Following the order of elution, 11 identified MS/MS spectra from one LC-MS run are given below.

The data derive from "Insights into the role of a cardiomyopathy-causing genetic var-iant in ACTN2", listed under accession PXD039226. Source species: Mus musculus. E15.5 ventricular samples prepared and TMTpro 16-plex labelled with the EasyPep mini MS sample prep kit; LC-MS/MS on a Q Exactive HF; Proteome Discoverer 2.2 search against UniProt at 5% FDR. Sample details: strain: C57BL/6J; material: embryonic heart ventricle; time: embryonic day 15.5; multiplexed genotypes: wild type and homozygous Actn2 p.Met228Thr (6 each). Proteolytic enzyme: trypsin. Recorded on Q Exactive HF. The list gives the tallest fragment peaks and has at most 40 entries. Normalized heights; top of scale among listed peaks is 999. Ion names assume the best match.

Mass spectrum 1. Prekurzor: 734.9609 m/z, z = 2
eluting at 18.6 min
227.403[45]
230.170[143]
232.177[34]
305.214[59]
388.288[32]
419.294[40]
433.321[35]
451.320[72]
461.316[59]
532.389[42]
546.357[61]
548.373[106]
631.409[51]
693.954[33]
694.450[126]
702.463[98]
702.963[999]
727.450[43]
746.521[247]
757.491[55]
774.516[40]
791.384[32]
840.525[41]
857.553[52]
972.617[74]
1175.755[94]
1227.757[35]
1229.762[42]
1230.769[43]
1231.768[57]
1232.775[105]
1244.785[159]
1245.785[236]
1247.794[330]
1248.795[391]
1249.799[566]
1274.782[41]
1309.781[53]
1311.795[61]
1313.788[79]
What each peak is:
451.32  y1
548.37  y2
461.32  b1
774.52  b4
631.41  y3-CH4SO
757.49  b4-NH3
857.55  b5-CH4SO
433.32  a1
532.39  a2
746.52  a4
702.96  parent-CH4SO^2
305.21  cleaved tag
Rank 1: (+304.21)-RVTIM(+15.99)PK(+304.21)
Estimated probability: 90%
Also possible: n/a

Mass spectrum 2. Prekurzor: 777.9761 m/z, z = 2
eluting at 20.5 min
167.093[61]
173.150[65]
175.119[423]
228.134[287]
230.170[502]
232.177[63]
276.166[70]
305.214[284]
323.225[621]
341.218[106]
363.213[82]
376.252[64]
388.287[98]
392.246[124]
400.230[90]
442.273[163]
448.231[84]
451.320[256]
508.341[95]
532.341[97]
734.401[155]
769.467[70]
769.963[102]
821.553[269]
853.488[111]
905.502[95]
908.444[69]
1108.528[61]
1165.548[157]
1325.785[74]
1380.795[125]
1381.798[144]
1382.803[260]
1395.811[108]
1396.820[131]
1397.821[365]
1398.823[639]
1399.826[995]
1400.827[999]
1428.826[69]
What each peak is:
175.12  y1
821.55  y4
392.25  b1
734.40  b4
769.47  parent-NH3^2
305.21  cleaved tag
769.96  parent-NH3^2 M+1
Rank 1: (+304.21)-SLNDITK(+304.21)R
Estimated probability: 90%
Also possible: n/a

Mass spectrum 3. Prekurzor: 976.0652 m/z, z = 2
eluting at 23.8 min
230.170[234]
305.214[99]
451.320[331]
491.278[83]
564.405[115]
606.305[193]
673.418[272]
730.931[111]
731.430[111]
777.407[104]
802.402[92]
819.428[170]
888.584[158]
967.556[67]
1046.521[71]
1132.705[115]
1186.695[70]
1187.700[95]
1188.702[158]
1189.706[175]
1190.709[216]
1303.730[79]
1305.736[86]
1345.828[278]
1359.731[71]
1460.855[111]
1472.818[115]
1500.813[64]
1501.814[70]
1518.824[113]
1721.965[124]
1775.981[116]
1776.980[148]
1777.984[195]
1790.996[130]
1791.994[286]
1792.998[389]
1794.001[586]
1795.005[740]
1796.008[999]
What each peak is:
451.32  y1
564.41  y2
888.58  y5
1132.71  y7
1345.83  y9
673.42  y9^2
1460.86  y10
730.93  y10^2
491.28  b2
606.31  b3
819.43  b5
1500.81  b11
802.40  b5-NH3
1046.52  b7-NH3
1472.82  a11
967.56  parent-NH3^2
305.21  cleaved tag
731.43  y10^2 M+1
1501.81  b11 M+1
Rank 1: (+304.21)-ADDGRPFPQVIK(+304.21)
Estimated probability: 99%
Also possible: n/a

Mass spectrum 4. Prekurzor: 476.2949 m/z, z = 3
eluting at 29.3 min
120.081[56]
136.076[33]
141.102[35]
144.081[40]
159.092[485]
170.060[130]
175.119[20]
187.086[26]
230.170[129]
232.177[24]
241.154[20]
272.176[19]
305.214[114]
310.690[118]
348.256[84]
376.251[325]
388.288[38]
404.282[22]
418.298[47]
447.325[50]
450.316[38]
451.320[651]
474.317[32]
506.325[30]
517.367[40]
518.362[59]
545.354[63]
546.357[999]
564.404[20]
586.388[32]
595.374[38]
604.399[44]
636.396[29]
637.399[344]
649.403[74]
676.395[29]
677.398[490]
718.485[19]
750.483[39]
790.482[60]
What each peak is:
451.32  y1
637.40  y2
750.48  y3
376.25  b1
546.36  b3
677.40  b4
790.48  b5
310.69  y2-NH3^2
348.26  a1
447.33  a2
518.36  a3
649.40  a4
159.09  Imm-W
305.21  cleaved tag
Rank 1: (+304.21)-AVAMLWK(+304.21)
Estimated probability: 95%
Also possible: n/a

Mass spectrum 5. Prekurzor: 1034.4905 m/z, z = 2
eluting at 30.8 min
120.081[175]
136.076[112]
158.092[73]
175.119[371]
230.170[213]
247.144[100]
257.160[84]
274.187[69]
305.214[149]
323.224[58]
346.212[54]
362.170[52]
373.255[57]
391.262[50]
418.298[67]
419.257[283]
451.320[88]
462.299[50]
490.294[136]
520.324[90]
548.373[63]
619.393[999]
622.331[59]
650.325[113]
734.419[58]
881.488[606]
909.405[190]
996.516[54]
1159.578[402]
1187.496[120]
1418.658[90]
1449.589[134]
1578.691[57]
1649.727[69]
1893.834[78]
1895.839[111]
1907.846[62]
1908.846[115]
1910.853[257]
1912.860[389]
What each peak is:
175.12  y1
274.19  y2
373.26  y3
520.32  y4
619.39  y5
734.42  y6
881.49  y7
996.52  y8
1159.58  y9
1418.66  y12
1578.69  y13
1649.73  y14
419.26  b1
490.29  b2
650.33  b3
909.41  b6
1187.50  b8
1449.59  b10
158.09  y1-NH3
257.16  y2-NH3
391.26  a1
462.30  a2
622.33  a3
247.14  VF internal
346.21  VFV internal
362.17  FDV internal
120.08  Imm-F
136.08  Imm-Y
305.21  cleaved tag
Rank 1: (+304.21)-NAC(+57.02)GSDYDFDVFVVR
Estimated probability: 99%
Also possible: n/a

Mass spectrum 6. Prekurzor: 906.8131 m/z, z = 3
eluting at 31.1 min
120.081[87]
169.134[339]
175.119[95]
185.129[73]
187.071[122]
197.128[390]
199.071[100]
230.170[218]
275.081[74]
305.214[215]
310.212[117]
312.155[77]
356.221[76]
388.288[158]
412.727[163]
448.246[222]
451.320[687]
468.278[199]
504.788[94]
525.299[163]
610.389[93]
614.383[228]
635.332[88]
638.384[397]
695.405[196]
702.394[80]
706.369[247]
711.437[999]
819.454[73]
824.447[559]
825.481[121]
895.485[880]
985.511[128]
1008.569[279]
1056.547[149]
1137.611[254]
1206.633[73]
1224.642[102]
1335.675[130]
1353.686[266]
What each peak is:
451.32  y1
614.38  y2
711.44  y3
356.22  y3^2
825.48  y4
985.51  y5
1056.55  y6
468.28  b1
525.30  b2
638.38  b3
695.41  b4
824.45  b5
895.49  b6
1008.57  b7
1137.61  b8
1224.64  b9
1353.69  b10
1206.63  b9-H2O
1335.68  b10-H2O
610.39  a3
169.13  PV-CO internal
185.13  AL internal
187.07  GE internal
197.13  PV internal
275.08  C(+57.02)N internal
310.21  PVI internal
305.21  cleaved tag
Rank 1: (+304.21)-YGIGEALESEPVIAC(+57.02)NPYK(+304.21)
Estimated probability: 99%
Also possible: n/a
Likely co-fragmented peptide: (+304.21)-SGDAAIVDM(+15.99)VPGK(+304.21)PMC(+57.02)VESFSDYPPLGR (4+), giving y1 175.12, b4 635.33, y6 702.39, b5 706.37, b6 819.45

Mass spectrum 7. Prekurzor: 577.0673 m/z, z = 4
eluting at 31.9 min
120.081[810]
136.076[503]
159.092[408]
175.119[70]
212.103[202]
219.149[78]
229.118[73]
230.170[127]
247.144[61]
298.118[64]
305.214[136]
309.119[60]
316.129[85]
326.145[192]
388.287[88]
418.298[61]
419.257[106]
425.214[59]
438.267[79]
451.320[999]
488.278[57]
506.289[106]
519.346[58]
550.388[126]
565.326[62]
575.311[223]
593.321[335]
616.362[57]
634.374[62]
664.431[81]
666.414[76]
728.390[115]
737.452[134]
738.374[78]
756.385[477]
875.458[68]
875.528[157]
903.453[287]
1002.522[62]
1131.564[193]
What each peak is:
451.32  y1
550.39  y2
664.43  y3
875.53  y5
438.27  y5^2
419.26  b1
506.29  b2
593.32  b3
756.39  b4
903.45  b5
1002.52  b6
1131.56  b7
488.28  b2-H2O
575.31  b3-H2O
738.37  b4-H2O
565.33  a3
728.39  a4
875.46  a5
212.10  PN internal
219.15  FV-CO internal
229.12  VE internal
247.14  FV internal
298.12  EW-H2O internal
316.13  EW internal
326.15  PNN internal
425.21  PNNV internal
120.08  Imm-F
136.08  Imm-Y
159.09  Imm-W
305.21  cleaved tag
Rank 1: (+304.21)-NSSYFVEWIPNNVK(+304.21)
Estimated probability: 99%
Also possible: n/a

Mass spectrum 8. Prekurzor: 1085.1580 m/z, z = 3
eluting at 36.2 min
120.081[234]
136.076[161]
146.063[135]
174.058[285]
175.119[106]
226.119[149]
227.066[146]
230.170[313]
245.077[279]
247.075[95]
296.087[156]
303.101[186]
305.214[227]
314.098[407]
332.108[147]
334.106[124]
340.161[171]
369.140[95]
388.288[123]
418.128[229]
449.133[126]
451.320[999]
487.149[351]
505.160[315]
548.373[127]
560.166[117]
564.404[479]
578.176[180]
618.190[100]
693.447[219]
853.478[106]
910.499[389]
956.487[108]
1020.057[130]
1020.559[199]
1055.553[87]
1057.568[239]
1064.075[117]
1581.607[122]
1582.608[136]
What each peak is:
451.32  y1
564.40  y2
693.45  y3
853.48  y4
910.50  y5
1057.57  y6
1020.06  y14^2
174.06  b1
303.10  b2
418.13  b3
505.16  b4
1581.61  b13
487.15  b4-H2O
618.19  b5-H2O
146.06  a1
226.12  PQ internal
227.07  ED-H2O internal
245.08  ED internal
247.08  MD internal
314.10  EDS-H2O internal
332.11  EDS internal
334.11  DSM internal
340.16  PQN internal
449.13  DSMD internal
120.08  Imm-F
136.08  Imm-Y
305.21  cleaved tag
1020.56  y14^2 M+1
1582.61  b13 M+1
Rank 1: (+42.01)-MEDSMDMDMSPLRPQNYLFGC(+57.02)ELK(+304.21)
Estimated probability: 99%
Also possible: n/a

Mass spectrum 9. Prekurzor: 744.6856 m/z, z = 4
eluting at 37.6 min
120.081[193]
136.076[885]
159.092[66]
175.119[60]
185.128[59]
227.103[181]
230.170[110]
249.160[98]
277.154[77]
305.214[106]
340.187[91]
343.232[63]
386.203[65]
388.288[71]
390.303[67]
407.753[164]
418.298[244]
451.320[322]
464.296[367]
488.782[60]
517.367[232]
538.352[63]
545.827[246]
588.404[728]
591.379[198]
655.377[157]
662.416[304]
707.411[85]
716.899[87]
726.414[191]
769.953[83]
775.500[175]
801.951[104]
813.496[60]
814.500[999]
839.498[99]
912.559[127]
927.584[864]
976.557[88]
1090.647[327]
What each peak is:
451.32  y1
655.38  y3
726.41  y4
839.50  y5
976.56  y6
488.78  y6^2
716.90  y11^2
801.95  y13^2
418.30  b1
517.37  b2
588.40  b3
814.50  b5
927.58  b6
1090.65  b7
591.38  y3-CH4SO
662.42  y4-CH4SO
775.50  y5-CH4SO
912.56  y6-CH4SO
769.95  y13-CH4SO^2
390.30  a1
185.13  IA internal
227.10  PE internal
249.16  LY-CO internal
277.15  LY internal
340.19  PEL internal
136.08  Imm-Y
305.21  cleaved tag
Rank 1: (+304.21)-IVAPELYIAVGISGAIQHLAGM(+15.99)K(+304.21)
Estimated probability: 99%
Also possible: n/a

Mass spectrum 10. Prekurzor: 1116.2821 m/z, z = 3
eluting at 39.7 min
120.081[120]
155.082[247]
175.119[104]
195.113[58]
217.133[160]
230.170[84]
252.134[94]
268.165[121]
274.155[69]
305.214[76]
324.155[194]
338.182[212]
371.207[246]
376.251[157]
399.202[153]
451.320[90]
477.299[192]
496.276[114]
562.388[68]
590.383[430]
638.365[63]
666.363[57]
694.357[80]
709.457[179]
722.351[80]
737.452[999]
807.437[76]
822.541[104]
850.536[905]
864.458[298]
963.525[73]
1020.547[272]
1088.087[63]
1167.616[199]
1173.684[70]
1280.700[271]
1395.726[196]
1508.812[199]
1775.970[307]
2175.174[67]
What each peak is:
175.12  y1
338.18  y2
807.44  y7
864.46  y8
963.53  y9
1020.55  y10
1167.62  y11
1280.70  y12
1395.73  y13
1508.81  y14
1775.97  y17
376.25  b1
477.30  b2
590.38  b3
737.45  b4
850.54  b5
1173.68  b8
562.39  a3
709.46  a4
822.54  a5
155.08  PG internal
195.11  PP internal
252.13  PGP internal
268.17  PGI internal
324.16  PPE internal
399.20  PGPF internal
496.28  PGIID internal
120.08  Imm-F
305.21  cleaved tag
Rank 1: (+304.21)-ATLFLPPEPGPFPGIIDLFGVGGGLLEYR
Estimated probability: 99%
Also possible: n/a

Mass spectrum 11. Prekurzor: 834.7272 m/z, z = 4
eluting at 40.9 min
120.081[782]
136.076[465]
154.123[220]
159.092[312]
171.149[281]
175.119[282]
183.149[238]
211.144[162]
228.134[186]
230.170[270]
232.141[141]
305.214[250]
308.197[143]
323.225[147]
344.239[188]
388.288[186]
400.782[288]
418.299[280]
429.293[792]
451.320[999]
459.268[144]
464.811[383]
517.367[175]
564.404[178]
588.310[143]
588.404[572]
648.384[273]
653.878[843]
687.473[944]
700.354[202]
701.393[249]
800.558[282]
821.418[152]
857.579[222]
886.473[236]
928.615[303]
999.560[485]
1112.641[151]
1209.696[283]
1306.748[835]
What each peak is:
175.12  y1
232.14  y2
459.27  y4
588.31  y5
701.39  y6
886.47  y8
999.56  y9
1112.64  y10
1209.70  y11
1306.75  y12
653.88  y12^2
418.30  b1
517.37  b2
588.40  b3
687.47  b4
800.56  b5
857.58  b6
928.62  b7
183.15  LP-CO internal
211.14  LP internal
228.13  VQ internal
308.20  LPP internal
120.08  Imm-F
305.21  cleaved tag
Rank 1: (+304.21)-IVAVIGAVVDVQFDEGLPPILNALEVQGR
Estimated probability: 99%
Also possible: n/a